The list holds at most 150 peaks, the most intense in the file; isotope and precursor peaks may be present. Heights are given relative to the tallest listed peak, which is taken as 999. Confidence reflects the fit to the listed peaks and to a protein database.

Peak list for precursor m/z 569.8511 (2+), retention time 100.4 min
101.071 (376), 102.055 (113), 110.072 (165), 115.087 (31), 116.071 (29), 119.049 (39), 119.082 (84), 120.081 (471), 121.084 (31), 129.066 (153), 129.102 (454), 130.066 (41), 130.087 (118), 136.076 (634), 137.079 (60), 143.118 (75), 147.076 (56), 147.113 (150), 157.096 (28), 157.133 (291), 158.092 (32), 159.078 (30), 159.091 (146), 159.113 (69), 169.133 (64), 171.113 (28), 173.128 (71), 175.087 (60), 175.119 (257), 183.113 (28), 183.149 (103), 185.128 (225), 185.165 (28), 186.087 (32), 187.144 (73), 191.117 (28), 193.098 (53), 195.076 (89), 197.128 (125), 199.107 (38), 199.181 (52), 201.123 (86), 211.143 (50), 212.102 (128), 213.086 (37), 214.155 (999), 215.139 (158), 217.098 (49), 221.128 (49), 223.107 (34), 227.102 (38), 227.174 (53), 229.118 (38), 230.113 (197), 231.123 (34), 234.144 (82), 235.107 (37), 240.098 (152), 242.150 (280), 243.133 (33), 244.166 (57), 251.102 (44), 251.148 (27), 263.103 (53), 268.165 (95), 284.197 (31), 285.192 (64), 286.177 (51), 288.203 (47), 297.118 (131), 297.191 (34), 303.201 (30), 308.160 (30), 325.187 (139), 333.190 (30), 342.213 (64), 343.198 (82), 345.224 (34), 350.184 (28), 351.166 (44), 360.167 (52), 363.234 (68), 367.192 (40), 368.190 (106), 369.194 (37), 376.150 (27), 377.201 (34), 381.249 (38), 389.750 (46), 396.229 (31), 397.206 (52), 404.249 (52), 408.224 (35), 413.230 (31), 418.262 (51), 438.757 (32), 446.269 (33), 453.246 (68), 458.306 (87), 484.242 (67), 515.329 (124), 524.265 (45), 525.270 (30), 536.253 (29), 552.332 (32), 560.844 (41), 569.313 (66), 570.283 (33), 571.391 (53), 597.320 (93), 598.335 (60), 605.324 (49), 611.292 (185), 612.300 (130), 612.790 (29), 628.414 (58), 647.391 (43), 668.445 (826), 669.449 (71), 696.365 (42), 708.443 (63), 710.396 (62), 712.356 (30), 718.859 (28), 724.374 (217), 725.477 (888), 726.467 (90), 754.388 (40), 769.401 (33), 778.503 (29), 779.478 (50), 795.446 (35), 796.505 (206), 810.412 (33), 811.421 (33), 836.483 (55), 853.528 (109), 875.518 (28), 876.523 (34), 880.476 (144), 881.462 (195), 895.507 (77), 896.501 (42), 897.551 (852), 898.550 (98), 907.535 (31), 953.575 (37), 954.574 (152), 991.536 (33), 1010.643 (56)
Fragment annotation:
mz,ion
175.119,y1
288.203,y2
458.306,y4
668.445,y6
796.505,y7
897.551,y8
1010.643,y9
129.066,b1
242.150,b2
343.198,b3
158.092,y1-NH3
779.478,y7-NH3
325.187,b3-H2O
453.246,b4-H2O
101.071,a1
214.155,a2
560.844,p-H2O++
268.165,int PLG
284.197,int LGL
381.249,int PLGL
669.449,y6 13C
898.550,y8 13C
Potential peptides: {"[Carbamidomethyl]-ALTQPLGLLR": "70%"}

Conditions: Sample species: Mus musculus. Sample conditions: genotype: wild type; material: bladder; extract: integral membrane fraction (carbonate-extracted); time: adult. Enzyme used for proteolysis: trypsin.